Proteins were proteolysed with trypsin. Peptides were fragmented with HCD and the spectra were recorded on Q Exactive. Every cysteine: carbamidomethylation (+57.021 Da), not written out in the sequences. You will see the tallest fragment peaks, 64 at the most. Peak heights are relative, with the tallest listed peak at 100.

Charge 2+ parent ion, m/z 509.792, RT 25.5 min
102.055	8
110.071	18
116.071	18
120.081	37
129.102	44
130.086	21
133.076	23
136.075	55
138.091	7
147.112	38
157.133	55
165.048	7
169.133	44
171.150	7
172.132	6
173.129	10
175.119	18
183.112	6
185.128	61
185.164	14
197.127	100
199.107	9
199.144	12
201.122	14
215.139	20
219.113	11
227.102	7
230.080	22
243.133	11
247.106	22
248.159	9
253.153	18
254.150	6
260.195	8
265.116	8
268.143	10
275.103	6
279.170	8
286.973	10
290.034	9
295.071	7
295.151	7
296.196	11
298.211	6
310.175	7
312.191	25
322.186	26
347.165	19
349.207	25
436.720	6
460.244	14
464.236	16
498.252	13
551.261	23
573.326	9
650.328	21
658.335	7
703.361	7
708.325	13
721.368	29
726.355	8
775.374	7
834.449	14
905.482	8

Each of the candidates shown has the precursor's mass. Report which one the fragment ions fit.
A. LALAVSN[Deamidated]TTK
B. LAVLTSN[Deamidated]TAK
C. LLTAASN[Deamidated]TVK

(A)
b and y ions that find a matching peak: 11 for A, 4 for B and 2 for C.

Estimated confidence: very strong
Fragment ions:
129.102,y(1)-H2O
130.086,y(1)-NH3
147.112,y(1)
157.133,a(2)
185.128,b(2)
248.159,y(2)
298.211,b(3)
349.207,y(3)
464.236,y(4)
551.261,y(5)
650.328,y(6)
703.361,y(7)-H2O
721.368,y(7)
834.449,y(8)
905.482,y(9)